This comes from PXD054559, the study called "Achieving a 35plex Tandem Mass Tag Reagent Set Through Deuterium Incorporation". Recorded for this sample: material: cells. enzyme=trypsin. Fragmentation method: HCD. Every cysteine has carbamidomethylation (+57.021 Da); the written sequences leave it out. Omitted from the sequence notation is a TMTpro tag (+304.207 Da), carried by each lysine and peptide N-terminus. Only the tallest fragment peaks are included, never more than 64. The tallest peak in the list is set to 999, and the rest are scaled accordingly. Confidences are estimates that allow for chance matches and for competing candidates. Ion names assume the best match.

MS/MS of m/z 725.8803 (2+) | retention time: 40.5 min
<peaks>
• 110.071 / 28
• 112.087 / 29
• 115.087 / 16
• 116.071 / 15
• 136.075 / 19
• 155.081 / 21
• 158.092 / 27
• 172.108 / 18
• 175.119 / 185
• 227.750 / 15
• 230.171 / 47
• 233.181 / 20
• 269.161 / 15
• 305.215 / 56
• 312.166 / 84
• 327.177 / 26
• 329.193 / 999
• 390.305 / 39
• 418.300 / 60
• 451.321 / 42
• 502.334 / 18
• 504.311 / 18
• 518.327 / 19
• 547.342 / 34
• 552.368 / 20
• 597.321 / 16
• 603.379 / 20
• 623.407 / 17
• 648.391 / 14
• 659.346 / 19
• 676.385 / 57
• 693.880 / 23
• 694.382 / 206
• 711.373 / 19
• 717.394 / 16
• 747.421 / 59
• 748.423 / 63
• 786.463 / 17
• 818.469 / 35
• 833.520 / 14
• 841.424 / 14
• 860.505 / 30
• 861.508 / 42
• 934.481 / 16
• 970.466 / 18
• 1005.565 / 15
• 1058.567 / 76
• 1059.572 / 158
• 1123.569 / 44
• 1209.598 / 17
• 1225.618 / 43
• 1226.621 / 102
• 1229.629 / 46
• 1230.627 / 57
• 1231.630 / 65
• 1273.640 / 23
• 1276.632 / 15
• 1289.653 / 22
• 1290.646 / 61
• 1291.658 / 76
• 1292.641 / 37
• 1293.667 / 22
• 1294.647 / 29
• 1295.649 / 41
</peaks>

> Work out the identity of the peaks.
y3 = 329.19; y1 = 175.12; y3-NH3 = 312.17; b7-CH4SO = 1058.57; b1 = 418.30; b4 = 747.42; b3 = 676.39; tag ion = 305.22; a1 = 390.31; b2 = 547.34; b5 = 860.51; immonium R-NH3 = 112.09; y1-NH3 = 158.09; p-CH4SO(2+) = 693.88; int(PG) = 155.08; y7-CH4SO = 711.37; b9 = 1276.63; a3 = 648.39

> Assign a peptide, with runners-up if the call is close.
IEEALM[Oxidation]DPGR
Posterior probability: 99%

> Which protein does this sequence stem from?
Protein RRP5 homolog (PDCD11, Q14690), residues 1591 to 1600.

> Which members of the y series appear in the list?
y1 and y3.

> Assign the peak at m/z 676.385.
m/z 676.385 is assigned as b3, that is, the first 3 residues (IEE), charge 1+.

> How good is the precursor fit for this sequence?
Calculation gives m/z 725.8802, hence an error of +0.2 ppm.